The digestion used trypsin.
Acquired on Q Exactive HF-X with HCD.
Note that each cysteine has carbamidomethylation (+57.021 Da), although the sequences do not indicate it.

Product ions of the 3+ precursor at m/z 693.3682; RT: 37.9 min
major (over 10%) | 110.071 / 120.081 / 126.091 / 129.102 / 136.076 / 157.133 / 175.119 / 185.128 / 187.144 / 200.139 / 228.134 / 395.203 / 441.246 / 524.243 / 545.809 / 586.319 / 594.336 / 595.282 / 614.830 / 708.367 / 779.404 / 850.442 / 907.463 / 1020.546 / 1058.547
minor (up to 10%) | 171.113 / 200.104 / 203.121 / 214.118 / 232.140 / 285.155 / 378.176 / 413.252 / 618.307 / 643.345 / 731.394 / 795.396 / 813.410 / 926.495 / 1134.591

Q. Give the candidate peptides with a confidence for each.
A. GGVGK[Acetyl]TTSTINLGAALAEYGR [0.99]

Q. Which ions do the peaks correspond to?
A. 126.091 is imm. K(ac)-NH3, 136.076 is imm. Y, 157.133 is internal-AL-CO, 171.113 is internal-LG, 175.119 is y(1), 185.128 is internal-AL, 200.104 is internal-GAA, 200.139 is internal-GK[Acetyl]-CO, 214.118 is b(3), 228.134 is internal-GK[Acetyl], 232.140 is y(2), 285.155 is internal-NLG, 378.176 is y(3)-NH3, 395.203 is y(3), 413.252 is a(5), 441.246 is b(5), 524.243 is y(4), 586.319 is b(12)++, 595.282 is y(5), 614.830 is b(13)++, 643.345 is b(7), 708.367 is y(6), 779.404 is y(7), 813.410 is b(9)-H2O, 850.442 is y(8), 907.463 is y(9), 926.495 is b(10)-H2O, 1020.546 is y(10), 1058.547 is b(11), 1134.591 is y(11)

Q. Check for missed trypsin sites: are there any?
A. No site was missed.

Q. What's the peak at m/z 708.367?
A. m/z 708.367 is due to y(6), that is, the last 6 residues (LAEYGR), charge 1+.

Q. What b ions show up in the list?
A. b3, b5, b7, b11, b12 and b13.